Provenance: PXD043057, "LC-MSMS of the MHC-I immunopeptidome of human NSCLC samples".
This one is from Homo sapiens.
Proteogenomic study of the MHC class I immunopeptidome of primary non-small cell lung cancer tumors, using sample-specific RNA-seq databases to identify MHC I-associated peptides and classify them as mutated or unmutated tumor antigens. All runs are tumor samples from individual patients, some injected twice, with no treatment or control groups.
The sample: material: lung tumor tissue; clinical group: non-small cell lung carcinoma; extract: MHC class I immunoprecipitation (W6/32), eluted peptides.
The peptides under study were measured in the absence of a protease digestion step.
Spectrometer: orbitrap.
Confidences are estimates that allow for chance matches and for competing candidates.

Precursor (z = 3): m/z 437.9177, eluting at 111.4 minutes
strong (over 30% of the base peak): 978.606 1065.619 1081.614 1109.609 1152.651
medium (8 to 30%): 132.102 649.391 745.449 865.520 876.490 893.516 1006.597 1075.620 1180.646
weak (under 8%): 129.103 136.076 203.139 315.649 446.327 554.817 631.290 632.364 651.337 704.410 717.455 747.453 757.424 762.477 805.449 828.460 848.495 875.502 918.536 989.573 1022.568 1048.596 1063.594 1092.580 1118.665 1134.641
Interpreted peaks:
132.10	y1
203.14	y2
649.39	b6
762.48	b7
893.52	b8
1006.60	b9
1109.61	b10
1180.65	b11
632.36	b6-NH3
745.45	b7-NH3
875.50	b8-H2O
876.49	b8-NH3
989.57	b9-NH3
1092.58	b10-NH3
865.52	a8
978.61	a9
1081.61	a10
1152.65	a11
Peptide candidates: {"APRAPRLMLCAL": "99%"}
Modified residues: none
Calculated monoisotopic mass: 1310.7315 Da
Taxon: Homo sapiens
Order not fixed by the main ion series: A1-R6